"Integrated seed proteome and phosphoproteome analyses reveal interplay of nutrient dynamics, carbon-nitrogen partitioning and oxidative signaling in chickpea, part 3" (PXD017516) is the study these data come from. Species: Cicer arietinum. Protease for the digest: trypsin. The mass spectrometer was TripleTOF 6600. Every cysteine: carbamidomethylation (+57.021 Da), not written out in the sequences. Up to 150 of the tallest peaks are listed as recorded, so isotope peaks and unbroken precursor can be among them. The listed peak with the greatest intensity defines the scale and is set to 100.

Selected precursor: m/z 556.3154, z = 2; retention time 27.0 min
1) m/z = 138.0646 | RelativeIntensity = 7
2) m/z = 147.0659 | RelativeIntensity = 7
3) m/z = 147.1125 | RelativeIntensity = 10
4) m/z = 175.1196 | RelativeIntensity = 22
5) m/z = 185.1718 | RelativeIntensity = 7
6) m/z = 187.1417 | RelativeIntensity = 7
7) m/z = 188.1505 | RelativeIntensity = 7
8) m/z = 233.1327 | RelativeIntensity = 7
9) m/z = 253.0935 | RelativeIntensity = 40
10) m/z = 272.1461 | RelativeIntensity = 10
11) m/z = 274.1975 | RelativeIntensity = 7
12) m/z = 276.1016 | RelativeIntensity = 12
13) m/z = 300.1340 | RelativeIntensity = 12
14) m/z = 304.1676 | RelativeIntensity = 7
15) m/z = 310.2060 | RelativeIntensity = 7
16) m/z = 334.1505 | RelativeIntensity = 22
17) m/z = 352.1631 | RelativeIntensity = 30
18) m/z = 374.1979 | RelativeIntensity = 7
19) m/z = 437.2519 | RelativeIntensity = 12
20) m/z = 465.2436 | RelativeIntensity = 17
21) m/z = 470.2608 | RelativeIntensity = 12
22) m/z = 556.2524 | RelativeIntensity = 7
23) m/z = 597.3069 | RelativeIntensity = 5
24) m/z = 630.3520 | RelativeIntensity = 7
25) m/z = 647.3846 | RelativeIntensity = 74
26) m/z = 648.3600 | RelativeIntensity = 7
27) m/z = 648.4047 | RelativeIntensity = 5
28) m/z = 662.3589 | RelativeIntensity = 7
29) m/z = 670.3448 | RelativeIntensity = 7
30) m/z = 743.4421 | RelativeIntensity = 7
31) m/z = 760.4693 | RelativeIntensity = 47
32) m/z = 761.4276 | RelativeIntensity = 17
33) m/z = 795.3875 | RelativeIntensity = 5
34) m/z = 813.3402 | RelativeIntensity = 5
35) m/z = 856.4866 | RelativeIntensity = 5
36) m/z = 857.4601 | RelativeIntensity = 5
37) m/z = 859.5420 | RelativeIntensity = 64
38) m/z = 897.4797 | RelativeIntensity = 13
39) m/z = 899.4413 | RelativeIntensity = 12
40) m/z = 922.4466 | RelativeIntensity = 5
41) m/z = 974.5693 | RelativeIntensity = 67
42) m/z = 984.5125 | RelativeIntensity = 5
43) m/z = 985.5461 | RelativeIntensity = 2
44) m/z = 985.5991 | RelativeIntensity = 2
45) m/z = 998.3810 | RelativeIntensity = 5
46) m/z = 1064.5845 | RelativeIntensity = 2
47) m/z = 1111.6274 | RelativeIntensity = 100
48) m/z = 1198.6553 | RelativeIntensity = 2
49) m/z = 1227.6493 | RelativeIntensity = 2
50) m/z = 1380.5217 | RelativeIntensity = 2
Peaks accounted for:
* 175.1196 = y1 +R
* 647.3846 = y5
* 760.4693 = y6 +L
* 859.5420 = y7 +V
* 974.5693 = y8 +D
* 253.0935 = b2 +HD
* 352.1631 = b3 +V
* 465.2436 = b4 +L
* 743.4421 = y6-NH3
* 334.1505 = b3-H2O
* 437.2519 = a4
* 1111.6274 = prec
Matches:
1. HDVLPYLVR	0.98
Formula: C52H82N14O13
Calculated monoisotopic mass: 1110.6186 Da
Explained intensity: 65%
Bond coverage: 5 of 8
Protein match: Translation initiation factor eIF2B subunit gamma (LOC101508686, A0A1S2YGW2)
Observed mass: 1110.616 Da
Residues the ladder does not order: P5-V8